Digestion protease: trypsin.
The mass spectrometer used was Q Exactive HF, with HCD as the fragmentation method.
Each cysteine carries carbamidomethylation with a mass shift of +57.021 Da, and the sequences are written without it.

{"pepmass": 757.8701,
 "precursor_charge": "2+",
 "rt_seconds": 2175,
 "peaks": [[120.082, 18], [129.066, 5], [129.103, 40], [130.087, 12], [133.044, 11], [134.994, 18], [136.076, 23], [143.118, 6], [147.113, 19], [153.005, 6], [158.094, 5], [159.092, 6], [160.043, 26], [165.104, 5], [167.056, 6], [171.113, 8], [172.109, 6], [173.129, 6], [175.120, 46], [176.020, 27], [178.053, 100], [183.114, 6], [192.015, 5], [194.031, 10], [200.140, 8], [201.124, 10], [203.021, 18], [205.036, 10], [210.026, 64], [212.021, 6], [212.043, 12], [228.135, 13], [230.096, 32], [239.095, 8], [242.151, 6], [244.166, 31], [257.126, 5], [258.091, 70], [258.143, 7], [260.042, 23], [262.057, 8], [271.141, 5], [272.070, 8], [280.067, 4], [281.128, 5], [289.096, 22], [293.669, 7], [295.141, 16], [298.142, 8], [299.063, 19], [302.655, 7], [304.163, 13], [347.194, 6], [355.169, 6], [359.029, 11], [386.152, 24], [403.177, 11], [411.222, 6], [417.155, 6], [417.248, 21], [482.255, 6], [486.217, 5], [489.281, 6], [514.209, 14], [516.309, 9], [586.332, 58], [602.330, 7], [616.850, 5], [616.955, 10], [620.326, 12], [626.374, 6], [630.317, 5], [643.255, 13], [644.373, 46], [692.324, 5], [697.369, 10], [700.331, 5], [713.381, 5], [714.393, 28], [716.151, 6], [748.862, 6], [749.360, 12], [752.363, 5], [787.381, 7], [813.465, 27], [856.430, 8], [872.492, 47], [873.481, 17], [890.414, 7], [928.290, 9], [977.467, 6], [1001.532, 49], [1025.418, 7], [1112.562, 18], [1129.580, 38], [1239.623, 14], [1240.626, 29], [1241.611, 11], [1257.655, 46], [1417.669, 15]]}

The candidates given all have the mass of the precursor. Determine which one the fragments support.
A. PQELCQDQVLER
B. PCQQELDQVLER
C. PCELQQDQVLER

PCQQELDQVLER, choice B. Matched b and y ions by option: 6 for A, 14 for B and 8 for C.

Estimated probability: 0.99
Explained peaks: b2 = 258.09, y8 = 1001.53, y7 = 872.49, y10 = 1257.66, y5 = 644.37, y1 = 175.12, y9 = 1129.58, a2 = 230.10, y10-NH3 = 1240.63, b3 = 386.15, y3 = 417.25, y9-NH3 = 1112.56, y11 = 1417.67, b4 = 514.21, y10-H2O = 1239.62, b5 = 643.26, y2 = 304.16, y10-H2O++ = 620.33, p-NH3++ = 749.36, Imm-C(cam) = 133.04, y4 = 516.31, int(CQQ) = 417.16, p-H2O++ = 748.86, y5-H2O = 626.37, a4 = 486.22, y1-NH3 = 158.09, y11-H2O++ = 700.33